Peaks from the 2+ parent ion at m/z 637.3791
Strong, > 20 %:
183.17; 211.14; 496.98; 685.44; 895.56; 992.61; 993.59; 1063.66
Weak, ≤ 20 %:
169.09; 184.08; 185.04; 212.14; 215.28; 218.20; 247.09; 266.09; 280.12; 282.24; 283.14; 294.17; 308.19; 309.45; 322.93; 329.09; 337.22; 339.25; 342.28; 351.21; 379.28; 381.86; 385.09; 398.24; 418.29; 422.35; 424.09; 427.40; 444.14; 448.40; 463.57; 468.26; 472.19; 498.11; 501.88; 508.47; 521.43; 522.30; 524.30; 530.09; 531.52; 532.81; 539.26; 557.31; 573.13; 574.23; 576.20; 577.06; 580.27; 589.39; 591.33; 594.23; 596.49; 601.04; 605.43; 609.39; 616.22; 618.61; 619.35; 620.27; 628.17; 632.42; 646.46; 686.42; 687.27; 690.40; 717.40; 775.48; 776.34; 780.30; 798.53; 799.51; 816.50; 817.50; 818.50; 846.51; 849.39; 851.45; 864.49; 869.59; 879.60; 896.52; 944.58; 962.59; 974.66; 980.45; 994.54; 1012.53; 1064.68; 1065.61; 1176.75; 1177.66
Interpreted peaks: 218.20: y2 +AK | 685.44: y7 | 798.53: y8 +I | 895.56: y9 +P | 992.61: y10 +P | 496.98: y10(2+) | 1063.66: y11 +A | 211.14: b2 +PI | 282.24: b3 +A | 379.28: b4 +P | 589.39: b6 +PI | 974.66: y10-18 | 183.17: a2 | 351.21: a4 | 896.52: y9 iso1 | 993.59: y10 iso1 | 1064.68: y11 iso1
Peptide candidates:
* PIAPPIPGLAEAK - 0.99
Error: -0.4 ppm
Backbone bonds with an ion: 6 of 12
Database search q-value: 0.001
Stretches of unproven order: P1-I2, P7-E11, A12-K13

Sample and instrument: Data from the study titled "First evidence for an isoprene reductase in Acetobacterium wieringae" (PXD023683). Proteins were digested with trypsin. The mass spectrometer used was Orbitrap Fusion Lumos, with HCD as the fragmentation method. Fragment masses are of low resolution, good to about 0.5 m/z.